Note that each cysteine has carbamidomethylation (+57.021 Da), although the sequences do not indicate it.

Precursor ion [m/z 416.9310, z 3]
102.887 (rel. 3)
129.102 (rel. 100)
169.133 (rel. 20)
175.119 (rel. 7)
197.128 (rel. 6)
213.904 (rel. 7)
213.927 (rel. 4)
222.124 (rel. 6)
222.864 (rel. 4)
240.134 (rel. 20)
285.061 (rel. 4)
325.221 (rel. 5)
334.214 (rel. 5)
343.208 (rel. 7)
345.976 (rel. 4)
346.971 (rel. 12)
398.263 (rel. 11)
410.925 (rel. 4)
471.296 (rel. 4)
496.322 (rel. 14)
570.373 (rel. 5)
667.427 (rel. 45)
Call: EKPVKPVKPAR (prob. 0.99)
Mods: none; Formula: C57H101N17O14; Monoisotopic mass: 1247.7714 Da; Precursor error: -0.2 ppm; Bond coverage: 7 of 10; Precursor neutral mass: 1247.771 Da
Fragment matches:
* 169.133 = int(PV-CO)
* 175.119 = y1
* 197.128 = int(PV)
* 240.134 = b2-H2O
* 325.221 = int(KPV)
* 334.214 = y6++
* 343.208 = y3
* 398.263 = y7++
* 410.925 = p-H2O+++
* 471.296 = y4
* 496.322 = y9++
* 570.373 = y5
* 667.427 = y6

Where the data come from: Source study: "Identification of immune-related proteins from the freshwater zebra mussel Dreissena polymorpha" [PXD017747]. This one is from Dreissena polymorpha. Protease for the digest: trypsin. Instrument for these spectra: Q Exactive HF.